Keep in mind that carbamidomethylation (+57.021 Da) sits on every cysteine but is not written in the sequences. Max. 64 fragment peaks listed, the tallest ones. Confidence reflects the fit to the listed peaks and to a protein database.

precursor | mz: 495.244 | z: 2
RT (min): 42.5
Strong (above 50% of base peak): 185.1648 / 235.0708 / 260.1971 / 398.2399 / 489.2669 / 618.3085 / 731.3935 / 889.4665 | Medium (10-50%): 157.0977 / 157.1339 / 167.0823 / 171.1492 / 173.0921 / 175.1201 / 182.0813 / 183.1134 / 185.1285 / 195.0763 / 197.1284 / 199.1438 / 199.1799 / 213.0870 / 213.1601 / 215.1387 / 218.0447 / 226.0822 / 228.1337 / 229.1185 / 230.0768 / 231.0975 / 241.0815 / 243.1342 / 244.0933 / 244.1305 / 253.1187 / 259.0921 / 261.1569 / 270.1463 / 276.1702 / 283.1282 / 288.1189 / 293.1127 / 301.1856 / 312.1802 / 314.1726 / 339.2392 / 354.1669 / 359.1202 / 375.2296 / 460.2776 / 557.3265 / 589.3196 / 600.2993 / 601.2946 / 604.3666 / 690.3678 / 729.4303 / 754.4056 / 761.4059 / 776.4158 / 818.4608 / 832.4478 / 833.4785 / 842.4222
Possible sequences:
* EELENDLK (confident, 99%)
Modified residues: none | Molecular formula: C41H68N10O18 | Calculated monoisotopic mass: 988.4713 Da | Matched intensity: 25% | Protein: Valine--tRNA ligase (valS, O67411) | Protein's organism: Aquifex aeolicus | Precursor neutral mass: 988.473 Da | Residues whose order the peaks leave open: N5-D6, L7-K8
Identified fragments: 231.0975 [a2], 241.0815 [b2-18], 259.0921 [b2], 260.1971 [y2], 354.1669 [b3-18], 359.1202 [int END], 489.2669 [y4], 600.2993 [y5-18], 618.3085 [y5], 731.3935 [y6], 842.4222 [y7-18]
Looks chimeric with: VGAATEAELK [z=2] - 157.0977 [b2], 228.1337 [b3], 460.2776 [y4], 589.3196 [y5], 690.3678 [y6], 761.4059 [y7], 889.4665 [y9]

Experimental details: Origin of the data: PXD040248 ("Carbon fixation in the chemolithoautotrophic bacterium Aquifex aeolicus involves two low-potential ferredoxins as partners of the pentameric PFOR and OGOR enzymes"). The sample was sourced from Aquifex aeolicus. Sample details: strain: VF5; material: cells; medium: SME mineral medium with thiosulfate under H2/CO2; time: late exponential phase; extract: total protein extract (5% SDS), S-Trap digestion. The protein sample was treated with trypsin for digestion. Instrument: Q Exactive (fragmentation by HCD).